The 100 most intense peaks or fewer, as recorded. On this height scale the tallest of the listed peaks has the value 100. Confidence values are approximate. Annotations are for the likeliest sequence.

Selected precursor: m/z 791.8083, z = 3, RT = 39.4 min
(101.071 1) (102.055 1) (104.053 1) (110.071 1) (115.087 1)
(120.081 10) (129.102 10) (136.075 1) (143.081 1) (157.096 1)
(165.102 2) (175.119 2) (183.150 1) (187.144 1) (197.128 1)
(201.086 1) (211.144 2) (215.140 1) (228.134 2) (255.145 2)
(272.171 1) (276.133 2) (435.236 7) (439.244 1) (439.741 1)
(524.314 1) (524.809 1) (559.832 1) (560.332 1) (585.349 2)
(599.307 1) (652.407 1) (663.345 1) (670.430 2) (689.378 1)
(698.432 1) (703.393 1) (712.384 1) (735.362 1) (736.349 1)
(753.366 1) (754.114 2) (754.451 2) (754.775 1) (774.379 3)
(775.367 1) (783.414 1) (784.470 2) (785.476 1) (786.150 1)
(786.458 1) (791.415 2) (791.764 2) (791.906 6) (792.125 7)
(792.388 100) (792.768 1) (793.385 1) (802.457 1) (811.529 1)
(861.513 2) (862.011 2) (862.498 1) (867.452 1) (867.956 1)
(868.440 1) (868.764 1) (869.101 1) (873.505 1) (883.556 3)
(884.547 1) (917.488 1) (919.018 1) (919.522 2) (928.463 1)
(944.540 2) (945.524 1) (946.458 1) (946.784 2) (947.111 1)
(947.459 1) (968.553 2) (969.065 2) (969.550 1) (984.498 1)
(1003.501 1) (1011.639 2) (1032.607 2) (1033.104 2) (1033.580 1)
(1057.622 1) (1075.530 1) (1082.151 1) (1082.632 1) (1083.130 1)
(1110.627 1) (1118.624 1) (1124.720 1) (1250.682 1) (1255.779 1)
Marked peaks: y(1) +R = 175.119 | y(6) = 670.430 | y(7) +N = 784.470 | y(8) +V = 883.556 | y(9) +K = 1011.639 | y(10) +L = 1124.720 | y(11) +M = 1255.779 | y(16)²⁺ = 861.513 | y(17)²⁺ +D = 919.018 | y(18)²⁺ +V = 968.553 | y(19)²⁺ +K = 1032.607 | y(20)²⁺ +V = 1082.151 | y(21)³⁺ +P = 754.114 | b(2) +LP = 211.144 | b(6) = 652.407 | b(10)²⁺ = 524.314 | b(11)²⁺ +A = 559.832 | b(15)-H2O²⁺ = 786.458 | a(2) = 183.150 | Q immonium = 101.071 | M immonium = 104.053 | b(11)²⁺ 13C = 560.332 | y(21)³⁺ 13C = 754.451 | y(7) 13C = 785.476 | y(16)²⁺ 13C = 862.011 | y(17)²⁺ 13C = 919.522 | y(19)²⁺ 13C = 1033.104
Proposed sequence: LPVKVDPVQAAMLKVNPLTALR
ID confidence: 99%
Mods: none
Monoisotopic mass: 2372.3978 Da
Error: +2.2 ppm
Explained intensity: 16%
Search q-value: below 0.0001
From protein: enoyl-[acyl-carrier-protein] reductase (Amuc_1190, B2URD0)
Taxon: Akkermansia muciniphila
Measured neutral mass: 2372.403 Da
Stretches of unproven order: P7-A10, P17-L21

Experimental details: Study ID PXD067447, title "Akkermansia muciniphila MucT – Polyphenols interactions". Biological source: Akkermansia muciniphila ATCC BAA-835. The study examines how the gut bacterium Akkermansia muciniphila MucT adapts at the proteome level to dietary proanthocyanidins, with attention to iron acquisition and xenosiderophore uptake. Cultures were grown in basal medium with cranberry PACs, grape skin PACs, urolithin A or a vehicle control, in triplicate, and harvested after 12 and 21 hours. Sample conditions: strain: MucT (ATCC BAA-835); material: cells; medium: basal medium; treatment: vehicle control; time: 12 h. The peptides result from digestion with trypsin. Instrument: Orbitrap Exploris 480; fragmentation: HCD.